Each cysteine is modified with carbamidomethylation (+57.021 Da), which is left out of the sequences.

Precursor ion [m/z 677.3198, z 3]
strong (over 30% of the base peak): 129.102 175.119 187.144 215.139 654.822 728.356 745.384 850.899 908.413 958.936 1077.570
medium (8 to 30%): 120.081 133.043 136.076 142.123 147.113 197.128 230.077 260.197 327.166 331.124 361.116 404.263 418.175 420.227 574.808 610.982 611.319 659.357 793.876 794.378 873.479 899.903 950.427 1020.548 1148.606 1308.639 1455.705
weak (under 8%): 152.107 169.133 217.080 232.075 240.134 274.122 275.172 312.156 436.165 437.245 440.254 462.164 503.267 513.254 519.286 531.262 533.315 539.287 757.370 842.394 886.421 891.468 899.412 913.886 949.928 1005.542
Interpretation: ITDNMFCAGFKPEDTKR
Match probability: 99%
Modified residues: only the fixed ones | Formula: C87H136N24O28S2 | Calculated mass: 2028.9397 Da | Precursor mass error: -1.1 ppm | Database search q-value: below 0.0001 | Source protein: Prothrombin (f2, A0A8C4GZK5) | Location: 537-553 | Species: Dicentrarchus labrax | Measured neutral mass: 2028.938 Da
Fragment ions: y1 at 175.119, y3 at 404.263, y4 at 519.286, y6 at 745.384, y7 at 873.479, y7^2 at 437.245, y8 at 1020.548, y9 at 1077.570, y9^2 at 539.287, y10 at 1148.606, y10^2 at 574.808, y11 at 1308.639, y11^2 at 654.822, y12 at 1455.705, y12^2 at 728.356, y13^2 at 793.876, y14^2 at 850.899, y15^2 at 908.413, y16^2 at 958.936, b2 at 215.139, y15-H2O^2 at 899.412, y15-NH3^2 at 899.903, y16-H2O^2 at 949.928, y16-NH3^2 at 950.427, b2-H2O at 197.128, b3-H2O at 312.156, a2 at 187.144, int TD at 217.080, int DN at 230.077, int CA at 232.075, int TDN at 331.124, int DNM at 361.116, int FCAG at 436.165, int TDNM at 462.164, F immonium at 120.081, C(cam) immonium at 133.043, y13^2 isotope at 794.378

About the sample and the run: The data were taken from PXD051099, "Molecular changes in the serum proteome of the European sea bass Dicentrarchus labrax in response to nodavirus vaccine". Sample organism: Dicentrarchus labrax. Experimental condition: material: blood serum. The protease here was trypsin. Data acquired on Orbitrap Exploris 480.